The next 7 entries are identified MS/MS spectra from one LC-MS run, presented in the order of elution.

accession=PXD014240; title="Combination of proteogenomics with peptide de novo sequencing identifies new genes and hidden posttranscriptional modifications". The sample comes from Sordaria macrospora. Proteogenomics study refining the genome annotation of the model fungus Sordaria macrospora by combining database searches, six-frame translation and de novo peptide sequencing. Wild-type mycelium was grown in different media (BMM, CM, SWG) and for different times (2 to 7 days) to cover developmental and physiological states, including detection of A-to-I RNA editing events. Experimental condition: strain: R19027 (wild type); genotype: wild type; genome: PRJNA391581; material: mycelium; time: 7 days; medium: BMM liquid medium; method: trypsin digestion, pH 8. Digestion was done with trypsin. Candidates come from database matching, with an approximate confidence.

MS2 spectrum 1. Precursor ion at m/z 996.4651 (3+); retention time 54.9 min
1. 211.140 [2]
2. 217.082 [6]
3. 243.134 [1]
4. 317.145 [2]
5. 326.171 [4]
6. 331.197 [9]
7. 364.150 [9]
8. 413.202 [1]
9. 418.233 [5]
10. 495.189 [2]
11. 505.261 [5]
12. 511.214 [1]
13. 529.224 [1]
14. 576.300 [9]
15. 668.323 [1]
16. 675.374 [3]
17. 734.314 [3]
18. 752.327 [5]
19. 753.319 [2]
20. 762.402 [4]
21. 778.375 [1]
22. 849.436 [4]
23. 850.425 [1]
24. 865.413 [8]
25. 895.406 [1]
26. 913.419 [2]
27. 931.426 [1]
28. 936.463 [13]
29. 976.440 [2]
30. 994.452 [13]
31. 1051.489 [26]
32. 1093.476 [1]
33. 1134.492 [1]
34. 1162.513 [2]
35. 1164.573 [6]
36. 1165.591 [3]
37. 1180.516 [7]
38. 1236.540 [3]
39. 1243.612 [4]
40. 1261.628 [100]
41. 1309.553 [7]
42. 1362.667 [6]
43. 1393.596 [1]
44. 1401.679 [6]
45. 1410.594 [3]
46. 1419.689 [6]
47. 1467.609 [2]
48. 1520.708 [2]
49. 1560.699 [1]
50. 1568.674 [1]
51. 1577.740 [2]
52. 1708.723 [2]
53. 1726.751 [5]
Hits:
* SEFMKELEGEETGTGTPLDSSSVASSPSK | 99%
Matched intensity: 92%; Cleavages seen: 23 of 28
Fragment assignments: b2 at 217.082, int EL at 243.134, int TGTG at 317.145, int PLD at 326.171, y3 at 331.197, b3 at 364.150, int PLDS at 413.202, y4 at 418.233, b4 at 495.189, y5 at 505.261, y6 at 576.300, y7 at 675.374, b13^2 at 734.314, b6 at 752.327, y8 at 762.402, y9 at 849.436, b7 at 865.413, y10 at 936.463, b8-H2O at 976.440, b8 at 994.452, b9 at 1051.489, b10-H2O at 1162.513, y12 at 1164.573, b10 at 1180.516, y13-H2O at 1243.612, y13 at 1261.628, b11 at 1309.553, y14 at 1362.667, b12-NH3 at 1393.596, y15-H2O at 1401.679, b12 at 1410.594, y15 at 1419.689, b13 at 1467.609, b14 at 1568.674, y17 at 1577.740, b16-H2O at 1708.723, b16 at 1726.751

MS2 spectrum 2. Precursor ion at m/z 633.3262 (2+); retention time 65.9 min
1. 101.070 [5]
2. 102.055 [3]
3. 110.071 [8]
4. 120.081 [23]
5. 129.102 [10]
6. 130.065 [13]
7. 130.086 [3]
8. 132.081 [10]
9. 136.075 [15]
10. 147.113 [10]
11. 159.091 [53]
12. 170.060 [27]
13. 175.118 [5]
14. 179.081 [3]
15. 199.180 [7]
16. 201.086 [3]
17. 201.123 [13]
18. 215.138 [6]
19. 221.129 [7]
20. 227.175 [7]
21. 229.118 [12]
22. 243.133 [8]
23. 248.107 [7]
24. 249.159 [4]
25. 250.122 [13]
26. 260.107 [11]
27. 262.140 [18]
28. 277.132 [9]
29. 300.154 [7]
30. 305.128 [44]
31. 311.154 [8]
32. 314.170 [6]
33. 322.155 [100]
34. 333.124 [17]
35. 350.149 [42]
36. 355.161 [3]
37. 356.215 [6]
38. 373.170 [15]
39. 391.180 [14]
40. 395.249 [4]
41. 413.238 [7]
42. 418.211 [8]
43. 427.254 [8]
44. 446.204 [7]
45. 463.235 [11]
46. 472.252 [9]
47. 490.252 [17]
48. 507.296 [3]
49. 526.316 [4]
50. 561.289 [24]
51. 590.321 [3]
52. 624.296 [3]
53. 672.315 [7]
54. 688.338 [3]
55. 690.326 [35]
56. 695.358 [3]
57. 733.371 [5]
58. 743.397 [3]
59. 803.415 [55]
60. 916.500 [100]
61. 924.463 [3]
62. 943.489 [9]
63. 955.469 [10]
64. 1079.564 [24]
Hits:
* WYLIEAVEDK | 99%
Matched intensity: 68%; Cleavages seen: 9 of 9
Fragment assignments: imm. E at 102.055, y1-H2O at 129.102, y1-NH3 at 130.086, imm. Y at 136.075, y1 at 147.113, imm. W at 159.091, int LI-CO at 199.180, int EA at 201.086, int VE-CO at 201.123, int IE-CO at 215.138, int LI at 227.175, int VE at 229.118, int IE at 243.133, y2 at 262.140, int EAV at 300.154, int IEA at 314.170, a2 at 322.155, b2 at 350.149, y3-H2O at 373.170, y3 at 391.180, int IEAV at 413.238, int LIEA at 427.254, b3 at 463.235, y4 at 490.252, y5 at 561.289, y6-H2O at 672.315, y6 at 690.326, y7 at 803.415, y8 at 916.500, y9 at 1079.564

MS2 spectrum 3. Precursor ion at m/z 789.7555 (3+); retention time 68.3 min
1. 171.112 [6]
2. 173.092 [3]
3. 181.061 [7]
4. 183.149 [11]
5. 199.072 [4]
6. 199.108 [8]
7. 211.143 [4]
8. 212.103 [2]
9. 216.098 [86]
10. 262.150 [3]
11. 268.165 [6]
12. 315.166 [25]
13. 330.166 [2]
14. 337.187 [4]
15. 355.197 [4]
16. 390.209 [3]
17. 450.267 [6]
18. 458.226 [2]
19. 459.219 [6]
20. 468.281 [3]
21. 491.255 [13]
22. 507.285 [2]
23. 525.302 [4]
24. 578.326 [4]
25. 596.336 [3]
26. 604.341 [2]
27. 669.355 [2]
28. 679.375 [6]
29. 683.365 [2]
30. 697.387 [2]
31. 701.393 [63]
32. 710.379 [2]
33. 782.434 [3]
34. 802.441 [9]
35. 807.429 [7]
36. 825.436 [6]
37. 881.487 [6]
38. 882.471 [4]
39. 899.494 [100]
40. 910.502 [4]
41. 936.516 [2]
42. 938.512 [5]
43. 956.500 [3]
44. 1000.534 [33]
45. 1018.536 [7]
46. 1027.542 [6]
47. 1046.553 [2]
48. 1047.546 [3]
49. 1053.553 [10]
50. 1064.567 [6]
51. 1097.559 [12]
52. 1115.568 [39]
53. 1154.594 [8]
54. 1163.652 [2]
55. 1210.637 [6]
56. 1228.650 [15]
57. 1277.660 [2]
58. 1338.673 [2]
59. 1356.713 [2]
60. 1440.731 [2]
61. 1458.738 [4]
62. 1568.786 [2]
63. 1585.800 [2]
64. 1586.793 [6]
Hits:
* SQVPIGSIGATQLDTPTPLTQSR | 99%
Matched intensity: 81%; Cleavages seen: 17 of 22
Fragment assignments: int IG at 171.112, int AT at 173.092, int PI-CO at 183.149, b2-NH3 at 199.072, int TP at 199.108, int PI at 211.143, b2 at 216.098, y2 at 262.150, int PIG at 268.165, b3 at 315.166, int LDT at 330.166, int PIGS at 355.197, y3 at 390.209, int TQLD at 458.226, int PIGSI at 468.281, y4 at 491.255, b5 at 525.302, y5 at 604.341, b7 at 669.355, y6 at 701.393, b8 at 782.434, y7 at 802.441, y8-H2O at 881.487, y8-NH3 at 882.471, y8 at 899.494, b10 at 910.502, y9 at 1000.534, y20-NH3^2 at 1018.536, y10-H2O at 1097.559, y10 at 1115.568, y11-H2O at 1210.637, y11 at 1228.650, y12 at 1356.713, y13-NH3 at 1440.731, y15-NH3 at 1568.786

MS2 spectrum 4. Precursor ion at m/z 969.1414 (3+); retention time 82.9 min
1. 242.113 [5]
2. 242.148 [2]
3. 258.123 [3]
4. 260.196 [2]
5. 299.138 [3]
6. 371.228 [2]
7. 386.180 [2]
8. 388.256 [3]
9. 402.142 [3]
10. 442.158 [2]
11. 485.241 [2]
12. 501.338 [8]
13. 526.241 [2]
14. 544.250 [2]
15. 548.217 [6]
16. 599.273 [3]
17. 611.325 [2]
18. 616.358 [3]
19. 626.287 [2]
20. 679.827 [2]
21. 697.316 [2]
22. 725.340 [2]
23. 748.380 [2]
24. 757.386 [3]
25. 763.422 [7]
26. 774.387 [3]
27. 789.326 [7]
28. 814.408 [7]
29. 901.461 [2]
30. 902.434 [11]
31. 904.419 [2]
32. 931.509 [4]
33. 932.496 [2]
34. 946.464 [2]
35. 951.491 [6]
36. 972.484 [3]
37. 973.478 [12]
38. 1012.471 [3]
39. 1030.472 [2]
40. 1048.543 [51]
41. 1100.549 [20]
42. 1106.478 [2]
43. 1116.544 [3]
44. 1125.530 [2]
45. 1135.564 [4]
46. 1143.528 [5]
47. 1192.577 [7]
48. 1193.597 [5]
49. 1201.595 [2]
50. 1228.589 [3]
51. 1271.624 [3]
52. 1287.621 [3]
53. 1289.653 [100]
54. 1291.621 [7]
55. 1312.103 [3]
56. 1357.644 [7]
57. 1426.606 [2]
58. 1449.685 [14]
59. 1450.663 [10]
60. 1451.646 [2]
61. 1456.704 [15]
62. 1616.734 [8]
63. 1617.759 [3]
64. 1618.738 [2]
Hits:
* SKGWANGLSAGAWAVC[Carbamidomethyl]PGSPGMFDIQIK | 99%
Matched intensity: 71%; Cleavages seen: 16 of 27
Fragment assignments: int PGS at 242.113, int IQ at 242.148, int WA at 258.123, y2 at 260.196, y3-NH3 at 371.228, int AGAW at 386.180, y3 at 388.256, int C[Carbamidomethyl]PGS at 402.142, y4 at 501.338, int PGMFD at 548.217, y5 at 616.358, y13^2 at 725.340, y6 at 763.422, b8 at 814.408, b9 at 901.461, y8 at 951.491, b10 at 972.484, b11-NH3 at 1012.471, y9 at 1048.543, b12 at 1100.549, y10 at 1135.564, y11 at 1192.577, y12-H2O at 1271.624, y12 at 1289.653, b14 at 1357.644, y13 at 1449.685, b15 at 1456.704, b16 at 1616.734

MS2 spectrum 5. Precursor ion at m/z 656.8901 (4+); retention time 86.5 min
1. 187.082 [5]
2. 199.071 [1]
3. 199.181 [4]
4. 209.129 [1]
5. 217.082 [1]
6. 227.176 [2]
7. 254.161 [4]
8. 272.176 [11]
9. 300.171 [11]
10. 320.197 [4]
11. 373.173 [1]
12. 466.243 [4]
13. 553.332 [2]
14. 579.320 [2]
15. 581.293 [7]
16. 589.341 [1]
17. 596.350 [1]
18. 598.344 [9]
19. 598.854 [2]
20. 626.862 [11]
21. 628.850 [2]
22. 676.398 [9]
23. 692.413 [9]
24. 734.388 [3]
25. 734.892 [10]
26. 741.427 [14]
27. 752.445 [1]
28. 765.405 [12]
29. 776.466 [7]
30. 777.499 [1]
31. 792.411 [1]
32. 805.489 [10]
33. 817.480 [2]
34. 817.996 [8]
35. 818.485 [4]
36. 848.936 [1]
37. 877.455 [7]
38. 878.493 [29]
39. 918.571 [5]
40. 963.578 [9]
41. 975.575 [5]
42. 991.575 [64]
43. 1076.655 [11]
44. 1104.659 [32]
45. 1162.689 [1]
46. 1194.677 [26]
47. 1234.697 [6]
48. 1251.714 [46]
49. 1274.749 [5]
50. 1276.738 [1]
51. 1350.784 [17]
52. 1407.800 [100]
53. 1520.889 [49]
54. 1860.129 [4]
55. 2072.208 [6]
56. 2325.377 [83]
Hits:
* LWPRPDLLILGVGPSLRPISPATR | 90%
Matched intensity: 82%; Cleavages seen: 11 of 23
Fragment assignments: int LL-CO at 199.181, int LL at 227.176, int PR at 254.161, a2 at 272.176, b2 at 300.171, int PRPD at 466.243, b4 at 553.332, int PRPDL at 579.320, y11-NH3^2 at 589.341, int PRPDLL at 692.413, y7 at 741.427, y15-NH3^2 at 752.445, b6 at 765.405, y16^2 at 817.480, b7 at 878.493, a8 at 963.578, b8 at 991.575, a9 at 1076.655, b9 at 1104.659, y11 at 1194.677, y12-NH3 at 1234.697, y12 at 1251.714, b11 at 1274.749, y13 at 1350.784, y14 at 1407.800, y15 at 1520.889, y18 at 1860.129, y20 at 2072.208, y22 at 2325.377

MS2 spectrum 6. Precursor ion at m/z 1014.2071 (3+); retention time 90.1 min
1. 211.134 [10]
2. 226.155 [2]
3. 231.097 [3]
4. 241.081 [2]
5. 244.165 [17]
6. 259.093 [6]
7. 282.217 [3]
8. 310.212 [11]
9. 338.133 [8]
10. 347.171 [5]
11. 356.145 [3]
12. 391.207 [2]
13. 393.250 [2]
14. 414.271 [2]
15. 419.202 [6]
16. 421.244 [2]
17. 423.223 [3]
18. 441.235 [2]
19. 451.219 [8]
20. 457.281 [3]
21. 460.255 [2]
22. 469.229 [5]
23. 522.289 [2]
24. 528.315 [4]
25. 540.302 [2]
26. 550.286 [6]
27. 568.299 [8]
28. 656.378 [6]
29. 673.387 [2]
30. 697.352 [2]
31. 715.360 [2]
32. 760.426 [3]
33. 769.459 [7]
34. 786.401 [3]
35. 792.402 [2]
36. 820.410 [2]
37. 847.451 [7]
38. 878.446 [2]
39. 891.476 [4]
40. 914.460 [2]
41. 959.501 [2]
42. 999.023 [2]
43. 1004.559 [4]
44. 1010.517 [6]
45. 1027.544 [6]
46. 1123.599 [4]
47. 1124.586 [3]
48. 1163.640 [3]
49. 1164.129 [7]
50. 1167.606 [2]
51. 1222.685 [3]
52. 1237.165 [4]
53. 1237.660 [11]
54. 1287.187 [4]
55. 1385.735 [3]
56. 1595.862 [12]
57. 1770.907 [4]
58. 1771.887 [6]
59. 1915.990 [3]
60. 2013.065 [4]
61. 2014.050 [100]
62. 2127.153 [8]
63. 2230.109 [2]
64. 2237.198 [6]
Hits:
* EEPLVFAQLPPSHPLYVLYSSGTTGLPK | 99%
Matched intensity: 81%; Cleavages seen: 19 of 27
Fragment assignments: y2-H2O at 226.155, a2 at 231.097, b2-H2O at 241.081, y2 at 244.165, b2 at 259.093, int PLV at 310.212, b3-H2O at 338.133, int FAQ at 347.171, b3 at 356.145, y4 at 414.271, int PPSH at 419.202, a4 at 441.235, b4-H2O at 451.219, int PLVF at 457.281, int FAQL at 460.255, b4 at 469.229, int PLVFA at 528.315, a5 at 540.302, b5-H2O at 550.286, b5 at 568.299, int PLVFAQ at 656.378, y7 at 673.387, b6-H2O at 697.352, b6 at 715.360, y8 at 760.426, b7 at 786.401, y9 at 847.451, b8 at 914.460, b17^2 at 959.501, y19-NH3^2 at 999.023, y10 at 1010.517, b9 at 1027.544, y11 at 1123.599, b10 at 1124.586, y22^2 at 1163.640, y12 at 1222.685, y23^2 at 1237.165, y23^2 M+1 at 1237.660, y13 at 1385.735, y15 at 1595.862, b18-H2O at 2013.065, y19 at 2014.050, y20 at 2127.153, y21-H2O at 2237.198

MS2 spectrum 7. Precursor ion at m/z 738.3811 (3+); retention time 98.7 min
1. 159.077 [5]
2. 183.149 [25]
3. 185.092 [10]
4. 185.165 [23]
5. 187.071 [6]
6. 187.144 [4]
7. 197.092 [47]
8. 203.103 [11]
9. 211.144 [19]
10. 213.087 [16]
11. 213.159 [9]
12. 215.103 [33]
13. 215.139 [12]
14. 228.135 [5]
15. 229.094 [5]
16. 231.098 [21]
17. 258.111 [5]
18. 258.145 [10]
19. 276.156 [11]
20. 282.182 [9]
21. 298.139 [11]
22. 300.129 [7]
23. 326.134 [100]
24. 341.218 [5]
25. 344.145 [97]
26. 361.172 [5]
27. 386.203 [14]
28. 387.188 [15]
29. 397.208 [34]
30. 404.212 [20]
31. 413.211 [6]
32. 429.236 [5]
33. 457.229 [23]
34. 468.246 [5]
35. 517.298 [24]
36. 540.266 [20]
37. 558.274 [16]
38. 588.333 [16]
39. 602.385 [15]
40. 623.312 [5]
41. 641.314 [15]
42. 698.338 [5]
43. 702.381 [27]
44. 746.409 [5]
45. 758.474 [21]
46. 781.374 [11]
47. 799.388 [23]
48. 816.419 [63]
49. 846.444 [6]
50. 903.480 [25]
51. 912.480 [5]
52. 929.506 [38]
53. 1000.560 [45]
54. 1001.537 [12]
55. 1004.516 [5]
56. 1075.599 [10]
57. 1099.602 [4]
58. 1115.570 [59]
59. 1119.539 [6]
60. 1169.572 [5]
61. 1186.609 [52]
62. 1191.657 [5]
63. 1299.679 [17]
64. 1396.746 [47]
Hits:
* [Acetyl]-ATELTTGTPLADALNNAIQEK | 99%
Matched intensity: 82%; Cleavages seen: 15 of 20
Fragment assignments: int TG at 159.077, int PL-CO at 183.149, int TT-H2O at 185.092, int AD at 187.071, int LT-CO at 187.144, b2-H2O at 197.092, int TT at 203.103, int PL at 211.144, int TE-H2O at 213.087, b2 at 215.103, int LT at 215.139, int LN at 228.135, int NN at 229.094, int TE at 231.098, int QE at 258.111, y2-H2O at 258.145, y2 at 276.156, int PLA at 282.182, int NNA at 300.129, b3-H2O at 326.134, b3 at 344.145, int TTGT at 361.172, y3-H2O at 386.203, y3-NH3 at 387.188, int PLAD at 397.208, y3 at 404.212, int ALNN at 413.211, a4 at 429.236, b4 at 457.229, int PLADA at 468.246, y4 at 517.298, b5-H2O at 540.266, b5 at 558.274, y5 at 588.333, b6-H2O at 641.314, b7-H2O at 698.338, y6 at 702.381, b8-H2O at 799.388, y7 at 816.419, y8-NH3 at 912.480, y8 at 929.506, y10 at 1115.570, y11-NH3 at 1169.572, y11 at 1186.609, y12 at 1299.679, y13 at 1396.746
Apparently also in the isolation window: LVQIEYALNAVNQGVTALGIK (3+, m/z 738.75): b2 at 213.159, b3 at 341.218, y6 at 602.385, b6 at 746.409, y8 at 758.474